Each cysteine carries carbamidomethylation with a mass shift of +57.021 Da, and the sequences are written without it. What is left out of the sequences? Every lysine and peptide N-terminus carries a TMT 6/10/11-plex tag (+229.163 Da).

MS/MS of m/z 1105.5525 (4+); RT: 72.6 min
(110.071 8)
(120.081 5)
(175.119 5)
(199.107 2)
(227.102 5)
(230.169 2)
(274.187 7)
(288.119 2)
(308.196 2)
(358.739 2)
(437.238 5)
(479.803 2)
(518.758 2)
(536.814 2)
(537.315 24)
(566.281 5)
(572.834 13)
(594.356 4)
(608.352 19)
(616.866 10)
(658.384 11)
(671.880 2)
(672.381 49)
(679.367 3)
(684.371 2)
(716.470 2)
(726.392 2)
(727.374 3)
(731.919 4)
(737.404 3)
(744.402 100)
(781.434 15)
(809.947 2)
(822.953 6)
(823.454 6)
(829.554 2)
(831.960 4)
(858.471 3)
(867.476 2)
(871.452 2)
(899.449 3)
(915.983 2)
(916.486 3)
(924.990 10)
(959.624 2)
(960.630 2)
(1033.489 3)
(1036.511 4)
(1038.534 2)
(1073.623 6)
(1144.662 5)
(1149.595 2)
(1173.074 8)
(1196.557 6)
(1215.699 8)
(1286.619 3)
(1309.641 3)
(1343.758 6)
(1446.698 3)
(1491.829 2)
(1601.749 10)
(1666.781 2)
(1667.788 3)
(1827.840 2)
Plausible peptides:
- KEIEDAAQFATADPEPPLEELGYHIYSSDPPFEVR (99%)
Theoretical neutral mass: 4418.2000 Da | Explained intensity: 84% | Cleavages seen: 20 of 34 | Measured neutral mass: 4418.181 Da | Residues the ladder does not order: K1-E2, F9-A10, P14-E15, P16-L21, G22-Y23, S27-D29, P30-E33
Annotation:
- y(1), 175.119
- y(2), 274.187
- y(6), 744.402
- y(9), 1033.489
- y(10), 1196.557
- y(11), 1309.641
- y(12), 1446.698
- y(14), 1666.781
- y(20)(2+), 1173.074
- b(2), 716.470
- b(2)(2+), 358.739
- b(3), 829.554
- b(4)(2+), 479.803
- b(5), 1073.623
- b(5)(2+), 537.315
- b(6), 1144.662
- b(6)(2+), 572.834
- b(7), 1215.699
- b(7)(2+), 608.352
- b(8), 1343.758
- b(8)(2+), 672.381
- b(10)(2+), 781.434
- b(11)(2+), 831.960
- b(12)(2+), 867.476
- b(13)(2+), 924.990
- y(6)-18, 726.392
- y(6)-17, 727.374
- b(9)-17(2+), 737.404
- b(11)-18(2+), 822.953
- b(12)-18(2+), 858.471
- b(13)-18(2+), 915.983
- int PE-28, 199.107
- int PE, 227.102
- int TAD, 288.119
- int PPL, 308.196
- int EPPL, 437.238
- int PPLEE, 566.281
- int PPLEEL, 679.367
- imm. H, 110.071
- imm. F, 120.081
- intact tag, 230.169
- b(11)-18(2+) 13C, 823.454
- b(13)-18(2+) 13C, 916.486
- y(14) 13C, 1667.788

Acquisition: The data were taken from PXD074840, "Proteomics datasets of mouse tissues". The sample material stems from Mus musculus. Digestion protease: trypsin. Spectra from Orbitrap Exploris 240, fragmentation method HCD.